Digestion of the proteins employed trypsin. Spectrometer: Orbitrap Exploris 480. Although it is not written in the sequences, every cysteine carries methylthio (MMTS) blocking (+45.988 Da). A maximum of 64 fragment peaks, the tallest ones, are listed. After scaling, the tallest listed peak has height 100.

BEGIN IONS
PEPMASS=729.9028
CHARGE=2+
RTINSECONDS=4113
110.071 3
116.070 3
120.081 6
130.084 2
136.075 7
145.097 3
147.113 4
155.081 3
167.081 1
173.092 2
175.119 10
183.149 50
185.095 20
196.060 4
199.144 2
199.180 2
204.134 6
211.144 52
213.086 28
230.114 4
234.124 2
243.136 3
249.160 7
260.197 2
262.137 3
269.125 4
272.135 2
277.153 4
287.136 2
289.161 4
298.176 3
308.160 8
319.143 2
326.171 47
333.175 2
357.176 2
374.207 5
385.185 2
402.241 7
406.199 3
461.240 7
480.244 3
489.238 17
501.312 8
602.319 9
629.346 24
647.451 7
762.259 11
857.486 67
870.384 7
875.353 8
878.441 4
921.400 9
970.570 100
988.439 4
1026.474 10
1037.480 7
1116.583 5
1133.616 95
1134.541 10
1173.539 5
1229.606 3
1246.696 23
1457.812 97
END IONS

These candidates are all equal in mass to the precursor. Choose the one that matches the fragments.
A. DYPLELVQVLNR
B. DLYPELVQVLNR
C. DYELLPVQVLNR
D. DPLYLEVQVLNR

It's D: DPLYLEVQVLNR. The number of matched b and y ions is 6 for A, 6 for B, 4 for C and 12 for D.

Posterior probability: 0.99
Assignments:
136.075: imm(Y)
175.119: y1
183.149: internal PL-CO
185.095: a2
211.144: internal PL
213.086: b2
249.160: internal LY-CO
272.135: y2-NH3
277.153: internal LY
289.161: y2
298.176: a3
308.160: b3-H2O
326.171: b3
357.176: internal EVQ
374.207: internal PLY
402.241: y3
406.199: internal YLE
461.240: a4
489.238: b4
501.312: y4
602.319: b5
857.486: y7
970.570: y8
1116.583: y9-NH3
1133.616: y9
1246.696: y10
Probably co-isolated: ATNFGVQLCFEGK/2 at m/z 730.34, with y1 147.113, b2 173.092, y2 204.134, b3 287.136, y3 333.175, y4 480.244, y7 870.384, y9 1026.474, y10 1173.539